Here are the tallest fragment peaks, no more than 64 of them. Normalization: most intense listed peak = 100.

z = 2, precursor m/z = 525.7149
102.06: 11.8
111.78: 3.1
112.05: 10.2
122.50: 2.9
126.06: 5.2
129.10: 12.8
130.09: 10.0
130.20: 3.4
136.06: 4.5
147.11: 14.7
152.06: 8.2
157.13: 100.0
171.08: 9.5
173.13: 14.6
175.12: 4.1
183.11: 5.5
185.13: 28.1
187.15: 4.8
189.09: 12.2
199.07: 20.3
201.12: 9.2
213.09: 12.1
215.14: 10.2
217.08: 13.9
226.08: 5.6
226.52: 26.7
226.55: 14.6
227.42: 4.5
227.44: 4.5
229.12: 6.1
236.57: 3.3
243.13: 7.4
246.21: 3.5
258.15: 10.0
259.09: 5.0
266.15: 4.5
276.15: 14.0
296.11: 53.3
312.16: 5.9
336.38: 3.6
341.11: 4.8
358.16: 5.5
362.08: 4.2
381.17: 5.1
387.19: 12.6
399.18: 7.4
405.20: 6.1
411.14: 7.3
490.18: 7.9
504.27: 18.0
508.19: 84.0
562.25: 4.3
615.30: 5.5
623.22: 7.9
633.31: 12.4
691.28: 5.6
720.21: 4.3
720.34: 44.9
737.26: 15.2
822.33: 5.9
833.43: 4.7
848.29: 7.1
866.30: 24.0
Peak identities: 147.11 (y1), 296.11 (y2), 411.14 (y3), 508.19 (y4), 623.22 (y5), 737.26 (y6), 866.30 (y7), 185.13 (b2), 129.10 (y1-H2O), 130.09 (y1-NH3), 490.18 (y4-H2O), 848.29 (y7-H2O), 157.13 (a2), 213.09 (internal DP), 215.14 (internal LE-CO), 243.13 (internal LE), 362.08 (internal PDC[Methylthio]), 102.06 (imm(E))
Top hit: ALENDPDC[Methylthio]K
P(correct): 99%
Modified residues: methylthio (MMTS) blocking on C8; Elemental formula: C41H67N11O17S2; Calculated monoisotopic mass: 1049.4158 Da; Error: -0.5 ppm; Species: Homo sapiens; Measured neutral mass: 1049.415 Da

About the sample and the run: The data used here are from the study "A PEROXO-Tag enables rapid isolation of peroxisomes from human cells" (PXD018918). The sample derives from Homo sapiens. Sample conditions: strain: HEK293T; material: whole-cell lysate; extract: none (whole-cell digest); pool: Control-PEROXO and HA-PEROXO cells combined, high pH fractionated. Digest: trypsin. Spectra from Q Exactive HF-X.